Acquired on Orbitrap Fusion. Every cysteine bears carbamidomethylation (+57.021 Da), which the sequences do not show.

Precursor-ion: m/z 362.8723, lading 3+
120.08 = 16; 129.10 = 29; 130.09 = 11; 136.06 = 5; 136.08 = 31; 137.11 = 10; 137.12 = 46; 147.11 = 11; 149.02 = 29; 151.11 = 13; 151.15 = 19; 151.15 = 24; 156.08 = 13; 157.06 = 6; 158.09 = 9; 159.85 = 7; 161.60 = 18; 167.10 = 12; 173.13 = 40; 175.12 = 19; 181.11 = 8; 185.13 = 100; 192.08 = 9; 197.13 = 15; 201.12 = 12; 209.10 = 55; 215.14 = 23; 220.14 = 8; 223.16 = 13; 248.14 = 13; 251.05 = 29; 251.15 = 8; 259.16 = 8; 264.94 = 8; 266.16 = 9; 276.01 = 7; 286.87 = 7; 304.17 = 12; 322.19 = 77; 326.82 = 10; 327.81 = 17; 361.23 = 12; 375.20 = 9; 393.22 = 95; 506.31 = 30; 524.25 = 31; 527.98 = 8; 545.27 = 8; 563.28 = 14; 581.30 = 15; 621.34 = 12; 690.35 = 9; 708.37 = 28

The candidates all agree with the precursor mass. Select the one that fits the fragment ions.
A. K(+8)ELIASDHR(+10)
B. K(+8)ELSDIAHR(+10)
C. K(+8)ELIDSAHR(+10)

Chosen: B (K(+8)ELSDIAHR(+10)). Matched ions (b and y): 6 for A, 9 for B and 6 for C.

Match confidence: 0.99
Identified fragments:
- y2²⁺, 161.60
- y1, 185.13
- b2, 266.16
- y2, 322.19
- b3-H2O, 361.23
- y3, 393.22
- y4, 506.31
- b5-H2O, 563.28
- b5, 581.30
- y5, 621.34
- y6-H2O, 690.35
- y6, 708.37